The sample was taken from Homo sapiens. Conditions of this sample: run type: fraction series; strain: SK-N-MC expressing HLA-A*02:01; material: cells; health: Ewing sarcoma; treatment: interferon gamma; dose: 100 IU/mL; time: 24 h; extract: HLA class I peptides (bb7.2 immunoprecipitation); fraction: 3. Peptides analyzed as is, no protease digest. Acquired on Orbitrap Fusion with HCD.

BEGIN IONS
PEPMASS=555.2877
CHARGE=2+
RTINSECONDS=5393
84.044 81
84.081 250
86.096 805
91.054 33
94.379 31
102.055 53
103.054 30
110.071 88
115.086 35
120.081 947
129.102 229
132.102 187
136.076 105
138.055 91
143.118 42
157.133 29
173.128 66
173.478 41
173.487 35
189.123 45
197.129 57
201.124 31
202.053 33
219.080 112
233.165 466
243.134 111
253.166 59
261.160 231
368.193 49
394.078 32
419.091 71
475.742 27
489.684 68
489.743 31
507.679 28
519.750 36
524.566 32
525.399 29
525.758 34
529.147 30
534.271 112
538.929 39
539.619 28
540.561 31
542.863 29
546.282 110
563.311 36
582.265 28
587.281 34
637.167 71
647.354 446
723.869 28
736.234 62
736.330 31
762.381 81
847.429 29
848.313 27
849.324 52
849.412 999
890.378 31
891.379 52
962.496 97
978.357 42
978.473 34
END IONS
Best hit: FLSDLRDML (confidence 0.99)
Elemental formula: C49H80N12O15S; Mass error: +2.0 ppm; Matched intensity: 64%; Backbone bonds with an ion: 7 of 8; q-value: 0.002; From protein: NIF3-like protein 1 (NIF3L1, Q9GZT8); Residues: 346-354; Organism: Homo sapiens
Peak assignments: 132.10: y1, 534.27: y4, 647.35: y5, 762.38: y6, 849.41: y7, 962.50: y8, 261.16: b2, 847.43: b7, 978.47: b8, 489.74: b8^2, 233.17: a2, 546.28: prec-18^2, 173.13: internal LS-28, 201.12: internal LS, 86.10: immonium L/I, 120.08: immonium F